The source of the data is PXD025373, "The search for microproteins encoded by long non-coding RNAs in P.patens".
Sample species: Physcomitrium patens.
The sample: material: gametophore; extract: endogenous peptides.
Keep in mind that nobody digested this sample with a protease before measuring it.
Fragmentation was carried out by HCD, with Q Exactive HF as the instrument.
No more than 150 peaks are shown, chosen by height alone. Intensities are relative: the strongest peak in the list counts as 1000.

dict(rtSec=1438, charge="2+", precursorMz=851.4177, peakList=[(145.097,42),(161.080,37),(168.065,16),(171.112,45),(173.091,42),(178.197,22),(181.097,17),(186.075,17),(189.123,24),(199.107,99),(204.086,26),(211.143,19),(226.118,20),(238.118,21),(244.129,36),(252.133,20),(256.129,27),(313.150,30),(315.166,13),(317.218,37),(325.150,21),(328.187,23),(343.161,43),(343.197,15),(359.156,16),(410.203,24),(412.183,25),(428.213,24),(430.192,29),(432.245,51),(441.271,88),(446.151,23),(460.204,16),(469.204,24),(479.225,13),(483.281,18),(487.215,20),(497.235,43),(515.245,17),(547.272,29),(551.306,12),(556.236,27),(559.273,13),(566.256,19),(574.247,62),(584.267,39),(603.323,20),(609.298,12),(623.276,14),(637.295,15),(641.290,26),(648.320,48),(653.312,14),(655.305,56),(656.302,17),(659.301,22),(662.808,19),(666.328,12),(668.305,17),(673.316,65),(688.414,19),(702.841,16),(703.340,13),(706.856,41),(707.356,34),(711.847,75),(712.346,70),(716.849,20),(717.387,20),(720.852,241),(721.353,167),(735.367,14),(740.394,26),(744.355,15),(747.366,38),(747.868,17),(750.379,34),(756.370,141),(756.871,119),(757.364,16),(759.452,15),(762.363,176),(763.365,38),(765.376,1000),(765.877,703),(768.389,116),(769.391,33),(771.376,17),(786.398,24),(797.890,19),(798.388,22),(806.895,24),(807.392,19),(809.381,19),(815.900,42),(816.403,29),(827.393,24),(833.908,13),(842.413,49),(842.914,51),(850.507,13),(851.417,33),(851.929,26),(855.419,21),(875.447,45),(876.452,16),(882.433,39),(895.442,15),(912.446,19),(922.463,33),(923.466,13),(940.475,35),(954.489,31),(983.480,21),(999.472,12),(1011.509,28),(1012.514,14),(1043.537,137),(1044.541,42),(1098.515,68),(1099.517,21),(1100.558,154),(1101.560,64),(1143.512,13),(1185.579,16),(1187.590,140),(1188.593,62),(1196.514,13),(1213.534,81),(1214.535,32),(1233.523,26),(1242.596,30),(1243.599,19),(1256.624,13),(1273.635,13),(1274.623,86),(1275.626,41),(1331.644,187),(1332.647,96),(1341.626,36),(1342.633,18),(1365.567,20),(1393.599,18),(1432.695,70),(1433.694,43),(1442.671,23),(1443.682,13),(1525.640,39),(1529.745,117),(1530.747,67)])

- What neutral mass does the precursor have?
  1700.821 Da. Working: subtract the proton mass 1.00728 from the m/z, then multiply by 2.

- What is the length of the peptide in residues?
  18 amino acid residues.

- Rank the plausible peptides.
  #1 ATPTGSSGPAINTDDKVA	99%

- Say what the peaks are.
  y16++ = 765.376, y16++ 13C = 765.877, y14 = 1331.644, y7 = 762.363, y11 = 1100.558, y16-H2O++ = 756.370, y12 = 1187.590, y10 = 1043.537, y16-H2O++ 13C = 756.871, y16 = 1529.745, TP internal = 199.107, y14 13C = 1332.647, y13 = 1274.623, y15 = 1432.695, y16 13C = 1530.747, y11 13C = 1101.560, y12 13C = 1188.593, parent-H2O++ 13C = 842.914, y4 = 432.245, parent-H2O++ = 842.413, y6 = 648.320, y8 = 875.447, y2-H2O = 171.112, y15 13C = 1433.694, PTGS internal = 343.161, b6-H2O = 497.235, b2 = 173.091, y17++ = 815.900, y10 13C = 1044.541, a2 = 145.097, y13 13C = 1275.626, b7-H2O = 584.267, y7 13C = 763.365, y3 = 317.218, DK internal = 244.129, b11 = 940.475, b11-H2O = 922.463, parent++ = 851.417, SGPA internal = 313.150, y5 = 547.272, y17++ 13C = 816.403, PTGSS internal = 430.192, PTG internal = 256.129, b8-H2O = 641.290, b5 = 428.213, b5-H2O = 410.203, y2 = 189.123, b10 = 827.393, b17++ = 806.895, NTDD internal = 446.151, b17-NH3++ = 798.388, b8 = 659.301, PTG-H2O internal = 238.118, GPA internal = 226.118, PTGSSG internal = 487.215, b3-H2O = 252.133, y15++ = 716.849, b10-H2O = 809.381, b17-H2O++ = 797.890, b17++ 13C = 807.392, b6 = 515.245, TP-H2O internal = 181.097, y8 13C = 876.452, TDDK internal = 460.204, DDK internal = 359.156, DKV internal = 343.197, y7-H2O = 744.355, b11-H2O 13C = 923.466, y14++ = 666.328

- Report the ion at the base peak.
  The peak at m/z 765.376 comes from y16++, that is, the last 16 residues (PTGSSGPAINTDDKVA), charge 2+.